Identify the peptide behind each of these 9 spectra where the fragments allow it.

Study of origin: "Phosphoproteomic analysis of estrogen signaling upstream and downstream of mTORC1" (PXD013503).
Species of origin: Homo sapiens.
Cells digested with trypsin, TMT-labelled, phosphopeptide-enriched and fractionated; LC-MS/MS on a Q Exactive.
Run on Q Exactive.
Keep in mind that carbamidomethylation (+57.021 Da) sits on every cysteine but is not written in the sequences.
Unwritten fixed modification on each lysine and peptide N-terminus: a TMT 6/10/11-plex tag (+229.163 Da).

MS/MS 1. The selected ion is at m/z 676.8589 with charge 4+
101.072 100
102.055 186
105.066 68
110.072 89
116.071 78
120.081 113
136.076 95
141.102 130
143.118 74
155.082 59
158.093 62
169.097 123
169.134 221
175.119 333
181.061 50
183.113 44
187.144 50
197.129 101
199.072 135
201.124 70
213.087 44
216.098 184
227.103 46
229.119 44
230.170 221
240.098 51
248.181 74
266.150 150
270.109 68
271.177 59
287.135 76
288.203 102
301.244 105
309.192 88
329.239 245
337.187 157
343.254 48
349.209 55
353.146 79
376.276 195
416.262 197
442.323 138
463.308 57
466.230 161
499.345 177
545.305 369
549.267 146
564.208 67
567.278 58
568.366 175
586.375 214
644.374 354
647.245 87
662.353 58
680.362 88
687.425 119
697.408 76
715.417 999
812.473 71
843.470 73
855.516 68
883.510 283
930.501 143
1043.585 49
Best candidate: unassigned

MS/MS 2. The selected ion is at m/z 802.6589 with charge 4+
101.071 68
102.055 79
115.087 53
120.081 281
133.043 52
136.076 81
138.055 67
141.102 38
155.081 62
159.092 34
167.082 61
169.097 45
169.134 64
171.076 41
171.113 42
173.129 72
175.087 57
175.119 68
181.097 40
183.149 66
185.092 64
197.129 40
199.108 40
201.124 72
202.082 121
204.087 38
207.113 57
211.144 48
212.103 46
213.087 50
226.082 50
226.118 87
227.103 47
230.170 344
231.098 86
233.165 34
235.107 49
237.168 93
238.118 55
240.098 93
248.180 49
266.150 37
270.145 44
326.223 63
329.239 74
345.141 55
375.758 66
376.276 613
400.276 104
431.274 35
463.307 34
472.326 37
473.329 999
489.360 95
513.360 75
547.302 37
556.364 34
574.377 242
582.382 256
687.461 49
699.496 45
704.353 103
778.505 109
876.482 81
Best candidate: no confident match

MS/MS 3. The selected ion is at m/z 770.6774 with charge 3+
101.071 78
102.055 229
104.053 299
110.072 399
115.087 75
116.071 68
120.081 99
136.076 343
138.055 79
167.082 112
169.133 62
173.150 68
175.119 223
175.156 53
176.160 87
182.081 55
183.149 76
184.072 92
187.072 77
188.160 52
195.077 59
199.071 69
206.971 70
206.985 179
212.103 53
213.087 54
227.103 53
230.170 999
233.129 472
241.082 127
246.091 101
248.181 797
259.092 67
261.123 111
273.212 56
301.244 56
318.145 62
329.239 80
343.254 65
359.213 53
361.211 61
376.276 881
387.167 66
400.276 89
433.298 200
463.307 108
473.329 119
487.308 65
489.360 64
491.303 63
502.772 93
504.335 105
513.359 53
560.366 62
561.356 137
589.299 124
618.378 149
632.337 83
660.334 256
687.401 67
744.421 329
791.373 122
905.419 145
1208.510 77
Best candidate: MGGGGAMNMGDPYGS[Phospho]GGQK [very high]
Marked peaks: 376.276 is y_1, 504.335 is y_2, 561.356 is y_3, 618.378 is y_4, 361.211 is b_1, 589.299 is b_5, 660.334 is b_6, 791.373 is b_7, 905.419 is b_8, 1208.510 is b_11, 487.308 is y_2-NH3, 687.401 is y_5-H3PO4, 744.421 is y_6-H3PO4, 502.772 is y_8-H3PO4 2+, 632.337 is a_6, 318.145 is int PYG, 101.071 is immonium Q, 104.053 is immonium M, 136.076 is immonium Y, 230.170 is tag ion

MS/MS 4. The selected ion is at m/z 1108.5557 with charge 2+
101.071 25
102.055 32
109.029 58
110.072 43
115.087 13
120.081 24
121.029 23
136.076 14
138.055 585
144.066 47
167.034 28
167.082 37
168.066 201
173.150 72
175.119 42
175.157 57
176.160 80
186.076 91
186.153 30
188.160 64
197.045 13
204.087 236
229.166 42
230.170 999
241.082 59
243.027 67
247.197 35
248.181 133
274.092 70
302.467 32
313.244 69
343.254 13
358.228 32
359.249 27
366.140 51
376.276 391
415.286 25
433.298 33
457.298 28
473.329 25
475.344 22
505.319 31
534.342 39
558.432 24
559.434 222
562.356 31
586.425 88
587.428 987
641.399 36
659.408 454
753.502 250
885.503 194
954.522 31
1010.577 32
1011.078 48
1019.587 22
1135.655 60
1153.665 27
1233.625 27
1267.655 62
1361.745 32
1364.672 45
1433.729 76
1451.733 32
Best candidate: KPS[Phospho]PSES[Phospho]PEPWK [high]; or KPS[Phospho]PS[Phospho]ESPEPWK [very low]
The fragments leave the site open.
Marked peaks (top candidate): 376.276 is y_1, 562.356 is y_2, 659.408 is y_3, 885.503 is y_5, 587.428 is b_1, 359.249 is y_1-NH3, 641.399 is y_3-H2O, 954.522 is y_6-H3PO4, 1267.655 is y_9-H3PO4, 753.502 is b_3-H3PO4, 1233.625 is b_7-H3PO4, 559.434 is a_1, 102.055 is immonium E, 230.170 is tag ion

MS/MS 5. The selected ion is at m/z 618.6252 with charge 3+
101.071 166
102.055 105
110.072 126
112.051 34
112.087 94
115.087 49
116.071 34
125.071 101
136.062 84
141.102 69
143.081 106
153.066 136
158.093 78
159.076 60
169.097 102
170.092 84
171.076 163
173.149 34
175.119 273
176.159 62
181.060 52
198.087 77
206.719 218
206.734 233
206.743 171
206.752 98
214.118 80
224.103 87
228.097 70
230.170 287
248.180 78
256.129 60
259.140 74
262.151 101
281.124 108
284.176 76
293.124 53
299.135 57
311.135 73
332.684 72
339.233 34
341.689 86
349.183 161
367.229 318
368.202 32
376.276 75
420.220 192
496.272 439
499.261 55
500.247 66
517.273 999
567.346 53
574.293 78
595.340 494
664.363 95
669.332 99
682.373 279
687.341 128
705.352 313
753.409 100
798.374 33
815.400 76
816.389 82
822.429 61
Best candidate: HEVSAS[Phospho]TQSTPASSR [low]; or HEVSAST[Phospho]QSTPASSR [very low]; or HEVSASTQST[Phospho]PASSR [very low]; or HEVSASTQS[Phospho]TPASSR [very low]
The fragments leave the site open.
Marked peaks (top candidate): 175.119 is y_1, 262.151 is y_2, 349.183 is y_3, 420.220 is y_4, 517.273 is y_5, 259.140 is y_5 2+, 705.352 is y_7, 367.229 is b_1, 496.272 is b_2, 595.340 is b_3, 682.373 is b_4, 341.689 is b_4 2+, 753.409 is b_5, 158.093 is y_1-NH3, 499.261 is y_5-H2O, 500.247 is y_5-NH3, 687.341 is y_7-H2O, 815.400 is y_8-H2O, 816.389 is y_8-NH3, 664.363 is b_4-H2O, 332.684 is b_4-H2O 2+, 368.202 is b_5-H2O 2+, 822.429 is b_6-H3PO4, 339.233 is a_1, 567.346 is a_3, 141.102 is int PA-CO, 159.076 is int SA, 169.097 is int PA, 256.129 is int PAS, 101.071 is immonium Q, 102.055 is immonium E, 110.072 is immonium H, 112.087 is immonium R-NH3, 230.170 is tag ion

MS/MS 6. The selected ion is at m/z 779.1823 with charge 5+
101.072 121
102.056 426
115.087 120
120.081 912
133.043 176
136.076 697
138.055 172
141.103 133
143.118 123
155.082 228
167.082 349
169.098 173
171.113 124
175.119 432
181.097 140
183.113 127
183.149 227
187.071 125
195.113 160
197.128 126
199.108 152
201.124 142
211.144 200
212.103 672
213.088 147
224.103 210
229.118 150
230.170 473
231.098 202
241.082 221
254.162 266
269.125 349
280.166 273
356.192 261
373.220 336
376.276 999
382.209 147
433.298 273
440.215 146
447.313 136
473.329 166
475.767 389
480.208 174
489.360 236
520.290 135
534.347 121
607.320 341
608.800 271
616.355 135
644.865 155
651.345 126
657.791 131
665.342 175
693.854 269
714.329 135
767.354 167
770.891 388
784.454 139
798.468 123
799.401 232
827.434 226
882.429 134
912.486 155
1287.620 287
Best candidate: no reliable match

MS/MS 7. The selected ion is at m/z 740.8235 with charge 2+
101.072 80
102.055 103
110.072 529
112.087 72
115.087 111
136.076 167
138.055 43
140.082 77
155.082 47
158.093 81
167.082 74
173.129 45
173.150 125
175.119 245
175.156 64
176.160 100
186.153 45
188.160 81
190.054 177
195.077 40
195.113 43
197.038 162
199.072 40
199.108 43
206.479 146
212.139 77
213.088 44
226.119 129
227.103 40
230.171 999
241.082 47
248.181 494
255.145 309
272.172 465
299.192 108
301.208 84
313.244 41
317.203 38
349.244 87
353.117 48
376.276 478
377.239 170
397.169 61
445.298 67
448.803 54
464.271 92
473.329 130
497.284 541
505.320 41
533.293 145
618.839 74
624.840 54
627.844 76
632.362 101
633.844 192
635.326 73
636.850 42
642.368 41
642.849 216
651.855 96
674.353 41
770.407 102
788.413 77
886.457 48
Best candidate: FSS[Phospho]VSS[Phospho]PQPR [moderate]; or FSSVS[Phospho]S[Phospho]PQPR [very low]; or FSS[Phospho]VS[Phospho]SPQPR [very low]
The fragments leave the site open.
Marked peaks (top candidate): 175.119 is y_1, 272.172 is y_2, 497.284 is y_4, 377.239 is b_1, 464.271 is b_2, 158.093 is y_1-NH3, 255.145 is y_2-NH3, 533.293 is b_3-H3PO4, 632.362 is b_4-H3PO4, 349.244 is a_1, 101.072 is immonium Q, 112.087 is immonium R-NH3, 230.171 is tag ion

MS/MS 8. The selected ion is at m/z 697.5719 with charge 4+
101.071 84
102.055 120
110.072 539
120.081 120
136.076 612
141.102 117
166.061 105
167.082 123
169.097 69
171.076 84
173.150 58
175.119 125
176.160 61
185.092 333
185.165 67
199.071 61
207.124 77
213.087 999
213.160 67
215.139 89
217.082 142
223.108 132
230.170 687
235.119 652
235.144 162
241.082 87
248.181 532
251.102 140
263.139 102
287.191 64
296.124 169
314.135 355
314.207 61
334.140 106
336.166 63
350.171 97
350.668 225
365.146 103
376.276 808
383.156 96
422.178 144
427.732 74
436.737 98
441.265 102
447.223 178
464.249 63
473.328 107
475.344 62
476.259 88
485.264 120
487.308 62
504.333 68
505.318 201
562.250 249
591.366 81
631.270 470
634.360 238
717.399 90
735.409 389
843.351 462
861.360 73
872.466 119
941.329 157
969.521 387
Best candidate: no confident match

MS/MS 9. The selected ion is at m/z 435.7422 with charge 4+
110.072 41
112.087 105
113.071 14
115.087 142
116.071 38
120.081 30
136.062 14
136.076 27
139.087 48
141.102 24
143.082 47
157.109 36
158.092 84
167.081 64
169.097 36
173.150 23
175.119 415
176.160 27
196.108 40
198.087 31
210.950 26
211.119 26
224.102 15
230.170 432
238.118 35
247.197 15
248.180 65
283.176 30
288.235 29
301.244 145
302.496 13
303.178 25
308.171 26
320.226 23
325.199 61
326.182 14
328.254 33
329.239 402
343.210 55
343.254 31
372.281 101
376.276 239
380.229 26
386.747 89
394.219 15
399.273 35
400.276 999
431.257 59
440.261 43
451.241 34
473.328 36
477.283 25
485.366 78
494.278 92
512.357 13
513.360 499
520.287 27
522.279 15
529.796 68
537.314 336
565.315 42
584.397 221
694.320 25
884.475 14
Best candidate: VALAAGS[Phospho]PARPPPAR [very high]
Marked peaks: 175.119 is y_1, 343.210 is y_3, 440.261 is y_4, 537.314 is y_5, 431.257 is y_8 2+, 329.239 is b_1, 400.276 is b_2, 513.360 is b_3, 584.397 is b_4, 157.109 is y_1-H2O, 158.092 is y_1-NH3, 325.199 is y_3-H2O, 326.182 is y_3-NH3, 520.287 is y_5-NH3, 494.278 is y_10-H3PO4 2+, 529.796 is y_11-H3PO4 2+, 565.315 is y_12-H3PO4 2+, 301.244 is a_1, 372.281 is a_2, 485.366 is a_3, 115.087 is int AA-CO, 141.102 is int PA-CO, 143.082 is int AA, 169.097 is int PA, 112.087 is immonium R-NH3, 230.170 is tag ion